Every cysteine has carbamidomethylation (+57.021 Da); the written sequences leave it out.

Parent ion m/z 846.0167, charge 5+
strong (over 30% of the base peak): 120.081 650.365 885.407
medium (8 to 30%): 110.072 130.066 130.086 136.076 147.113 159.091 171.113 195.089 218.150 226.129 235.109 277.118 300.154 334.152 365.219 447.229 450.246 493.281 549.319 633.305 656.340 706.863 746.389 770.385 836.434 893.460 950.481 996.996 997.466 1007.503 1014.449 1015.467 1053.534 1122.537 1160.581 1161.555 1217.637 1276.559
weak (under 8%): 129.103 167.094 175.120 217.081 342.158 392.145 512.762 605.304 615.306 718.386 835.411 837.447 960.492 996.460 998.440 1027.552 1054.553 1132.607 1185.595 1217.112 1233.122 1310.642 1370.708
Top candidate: LGEFWLGNDNIHALTAQGTSELRVDLVDFEDNYQFAK
Certainty: 0.90
Mass error: +1.9 ppm; Intensity explained: 53%; Backbone bonds with an ion: 14 of 36; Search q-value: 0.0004; From protein: Ficolin-2 (FCN2, Q15485); Species: Homo sapiens
Peak labels:
| m/z | ion |
|---|---|
| 147.113 | y(1) +K |
| 218.150 | y(2) +A |
| 365.219 | y(3) +F |
| 493.281 | y(4) +Q |
| 656.340 | y(5) +Y |
| 770.385 | y(6) +N |
| 885.407 | y(7) +D |
| 1014.449 | y(8) +E |
| 1276.559 | y(10) +DF |
| 171.113 | b(2) +LG |
| 300.154 | b(3) +E |
| 447.229 | b(4) +F |
| 633.305 | b(5) +W |
| 746.389 | b(6) +L |
| 129.103 | y(1)-H2O |
| 130.086 | y(1)-NH3 |
| 1015.467 | b(9)-NH3 |
| 217.081 | internal SE |
| 277.118 | internal EF |
| 392.145 | internal DFE |
| 110.072 | H immonium |
| 120.081 | F immonium |
| 136.076 | Y immonium |
| 159.091 | W immonium |

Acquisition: Taxon: Homo sapiens. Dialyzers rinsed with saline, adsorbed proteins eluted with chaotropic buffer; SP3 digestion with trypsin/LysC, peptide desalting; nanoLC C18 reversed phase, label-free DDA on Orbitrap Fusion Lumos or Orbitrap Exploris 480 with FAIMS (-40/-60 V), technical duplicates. Sample details: material: hemodialysis membrane eluate; clinical group: end stage renal disease; treatment: hemodialysis; extract: chaotropic buffer elution; time: day 5; method: Orbitrap Exploris 480 with FAIMS. The peptides come from proteins digested with trypsin. Fragmentation used: HCD.